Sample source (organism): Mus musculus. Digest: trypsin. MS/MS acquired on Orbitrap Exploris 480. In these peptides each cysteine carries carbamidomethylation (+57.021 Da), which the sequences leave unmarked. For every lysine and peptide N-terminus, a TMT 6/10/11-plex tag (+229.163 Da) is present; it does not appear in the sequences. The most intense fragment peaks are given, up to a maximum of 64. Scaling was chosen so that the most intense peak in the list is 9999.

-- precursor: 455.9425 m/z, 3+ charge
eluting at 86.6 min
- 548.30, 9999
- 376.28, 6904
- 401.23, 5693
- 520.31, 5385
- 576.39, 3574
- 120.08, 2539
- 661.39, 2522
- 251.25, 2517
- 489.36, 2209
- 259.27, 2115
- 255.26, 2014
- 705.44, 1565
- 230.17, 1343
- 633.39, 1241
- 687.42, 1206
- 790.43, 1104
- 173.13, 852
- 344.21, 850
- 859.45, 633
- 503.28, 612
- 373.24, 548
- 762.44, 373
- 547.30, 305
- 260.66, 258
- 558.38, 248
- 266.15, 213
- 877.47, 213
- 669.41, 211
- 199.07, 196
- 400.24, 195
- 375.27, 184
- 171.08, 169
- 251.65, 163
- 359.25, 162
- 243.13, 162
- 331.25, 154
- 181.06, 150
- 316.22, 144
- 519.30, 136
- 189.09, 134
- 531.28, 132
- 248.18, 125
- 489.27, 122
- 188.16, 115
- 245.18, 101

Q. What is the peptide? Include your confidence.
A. NGFIQ[+0.9840]SLK (99%)

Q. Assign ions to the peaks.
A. b3 at 548.30; y1 at 376.28; b2 at 401.23; a3 at 520.31; y3 at 576.39; immonium F at 120.08; b4 at 661.39; y2 at 489.36; y4 at 705.44; intact tag at 230.17; a4 at 633.39; y4-H2O at 687.42; b5 at 790.43; b1 at 344.21; b6-H2O at 859.45; a2 at 373.24; a5 at 762.44; y3-H2O at 558.38; y1-NH3 at 359.25; internal IQ[+0.9840] at 243.13; a1 at 316.22; b3-NH3 at 531.28; y2++ at 245.18

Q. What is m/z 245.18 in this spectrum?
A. The peak at m/z 245.18 is the ion y2++, which here means the last 2 residues (LK), charge 2+.

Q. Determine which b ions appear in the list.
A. b1, b2, b3, b4 and b5.